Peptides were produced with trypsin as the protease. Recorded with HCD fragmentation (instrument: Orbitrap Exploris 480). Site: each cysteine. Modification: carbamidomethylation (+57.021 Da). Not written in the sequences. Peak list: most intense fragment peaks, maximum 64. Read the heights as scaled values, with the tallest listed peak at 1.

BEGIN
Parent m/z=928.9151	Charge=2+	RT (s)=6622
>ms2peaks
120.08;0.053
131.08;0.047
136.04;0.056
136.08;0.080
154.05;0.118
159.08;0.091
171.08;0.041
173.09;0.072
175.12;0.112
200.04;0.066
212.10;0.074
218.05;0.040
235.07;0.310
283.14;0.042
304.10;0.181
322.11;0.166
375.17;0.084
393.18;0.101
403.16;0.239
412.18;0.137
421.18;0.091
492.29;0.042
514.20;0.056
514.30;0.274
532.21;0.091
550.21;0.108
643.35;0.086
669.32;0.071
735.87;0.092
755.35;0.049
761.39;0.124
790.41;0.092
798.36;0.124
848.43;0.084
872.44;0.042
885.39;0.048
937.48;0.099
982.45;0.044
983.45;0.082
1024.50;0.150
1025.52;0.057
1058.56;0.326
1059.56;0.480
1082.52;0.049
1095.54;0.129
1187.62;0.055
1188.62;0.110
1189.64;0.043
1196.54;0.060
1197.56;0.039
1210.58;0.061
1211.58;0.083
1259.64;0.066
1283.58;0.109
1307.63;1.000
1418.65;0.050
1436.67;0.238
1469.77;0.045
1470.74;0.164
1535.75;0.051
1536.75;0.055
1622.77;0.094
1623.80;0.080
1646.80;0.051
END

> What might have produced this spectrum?
SM(ox)SVEPDASFFEPLER (confidence 0.90)

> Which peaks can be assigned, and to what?
- y1, 175.12
- y4, 514.30
- y5, 643.35
- y6, 790.41
- y7, 937.48
- y8, 1024.50
- y9, 1095.54
- y10, 1210.58
- y11, 1307.63
- y12, 1436.67
- y13, 1535.75
- y14, 1622.77
- b2, 235.07
- b3, 322.11
- b4, 421.18
- b5, 550.21
- y12-H2O, 1418.65
- b2-CH4SO, 171.08
- b3-H2O, 304.10
- b4-H2O, 403.16
- b5-H2O, 532.21
- a4, 393.18
- immonium F, 120.08
- y10 13C, 1211.58
- y13 13C, 1536.75
Probably co-isolated: SALDPNAEPLSPGDFIGR, 2+, precursor 928.47. Ions: b2 159.08, y4 492.29, b7 669.32, b8 798.36, y10 1058.56